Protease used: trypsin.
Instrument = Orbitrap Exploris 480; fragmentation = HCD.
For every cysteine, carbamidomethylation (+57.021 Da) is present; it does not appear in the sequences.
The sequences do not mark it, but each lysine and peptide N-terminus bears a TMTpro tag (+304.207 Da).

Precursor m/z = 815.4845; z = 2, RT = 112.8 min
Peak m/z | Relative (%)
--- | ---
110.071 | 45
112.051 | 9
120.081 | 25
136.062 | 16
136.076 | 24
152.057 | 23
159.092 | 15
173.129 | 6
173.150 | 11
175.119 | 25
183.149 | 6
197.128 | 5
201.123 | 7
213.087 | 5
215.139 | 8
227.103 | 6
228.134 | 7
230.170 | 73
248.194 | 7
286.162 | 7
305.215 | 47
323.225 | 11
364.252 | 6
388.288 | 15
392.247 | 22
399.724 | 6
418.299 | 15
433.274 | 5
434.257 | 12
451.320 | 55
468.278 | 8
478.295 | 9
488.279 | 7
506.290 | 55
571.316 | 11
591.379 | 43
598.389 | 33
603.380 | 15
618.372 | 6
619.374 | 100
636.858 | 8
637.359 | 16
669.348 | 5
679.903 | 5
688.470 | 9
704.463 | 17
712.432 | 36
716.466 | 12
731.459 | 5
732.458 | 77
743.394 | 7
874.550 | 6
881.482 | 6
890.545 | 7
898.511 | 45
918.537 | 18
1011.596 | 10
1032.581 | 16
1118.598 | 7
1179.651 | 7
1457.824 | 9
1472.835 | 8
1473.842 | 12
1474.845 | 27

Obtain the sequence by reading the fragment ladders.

The precursor appears at m/z 815.4845 with charge 2+; its neutral mass is 1628.954 Da.

y ions read from the C-terminal end; the starting point is water plus a proton (19.018):
y1 451.320: +432.302 = K(+304.21)
y2 598.389: +147.069 = F
y3 712.432: +114.043 = N
y4 898.511: +186.079 = W
y5 1011.596: +113.085 = L/I
From the final y ion to the whole peptide (MH+): 618.37 = a gap, not read here

b-ion series, N-terminus onward, starting at 1.007 (a proton):
b1 392.247: +391.240 = S with the terminal +304.21
b2 506.290: +114.043 = N
b3 619.374: +113.084 = L/I
b4 732.458: +113.084 = L/I
b5 918.537: +186.079 = W
b6 1032.581: +114.044 = N
b7 1179.651: +147.070 = F
Step from the last b ion to MH+ less water: 432.30 = K(+304.21)

Match: SNLIWNFK, calculated mass 1628.954 Da. Caveat: nothing in these steps tells L from I.

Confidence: secure
Fragment annotation:
y1 451.32
y2 598.39
y3 712.43
y4 898.51
y5 1011.60
b1 392.25
b2 506.29
b3 619.37
b4 732.46
b5 918.54
b6 1032.58
b7 1179.65
y4-NH3 881.48
b2-H2O 488.28
a1 364.25
a2 478.30
a3 591.38
a4 704.46
a5 890.55
int(NL) 228.13
F immonium 120.08
W immonium 159.09
intact tag 305.22